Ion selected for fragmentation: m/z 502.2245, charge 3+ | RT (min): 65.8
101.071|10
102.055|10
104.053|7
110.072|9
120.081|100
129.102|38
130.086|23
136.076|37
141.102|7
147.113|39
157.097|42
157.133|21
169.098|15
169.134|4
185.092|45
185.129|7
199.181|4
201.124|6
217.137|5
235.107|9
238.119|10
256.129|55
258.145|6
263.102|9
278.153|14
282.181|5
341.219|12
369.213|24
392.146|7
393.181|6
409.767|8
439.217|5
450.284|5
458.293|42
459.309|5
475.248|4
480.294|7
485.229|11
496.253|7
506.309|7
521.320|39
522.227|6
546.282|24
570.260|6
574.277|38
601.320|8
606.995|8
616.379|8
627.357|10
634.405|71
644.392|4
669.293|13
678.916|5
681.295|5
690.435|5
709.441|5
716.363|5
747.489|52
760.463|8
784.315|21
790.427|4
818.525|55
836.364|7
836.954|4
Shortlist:
1) RMAGSAFDFEN(+0.98)MK - very high, 99%
Molecular formula: C64H97N17O21S2 | Matched intensity: 33% | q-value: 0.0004 | From protein: Rab GDP dissociation inhibitor alpha (Gdi1, P50396) | Location: 423-435 | Species: Mus musculus | Order not fixed by the main ion series: R1-A6
Peak labels: 102.055 [Imm-E]; 104.053 [Imm-M]; 120.081 [Imm-F]; 129.102 [y1-H2O]; 130.086 [y1-NH3]; 147.113 [y1]; 278.153 [y2]; 392.146 [internal-DFE]; 393.181 [y3]; 485.229 [b5-H2O]; 522.227 [y4]; 546.282 [a6]; 574.277 [b6]; 669.293 [y5]; 784.315 [y6]; 836.364 [b8]

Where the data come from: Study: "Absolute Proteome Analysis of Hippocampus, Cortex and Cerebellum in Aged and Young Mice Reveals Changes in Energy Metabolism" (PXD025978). The sample was taken from Mus musculus. Experimental condition: strain: C57BL/10J; extract: SDS lysate, MED FASP LysC and trypsin digest. The peptides come from proteins digested with trypsin. Acquisition: HCD on Q Exactive HF.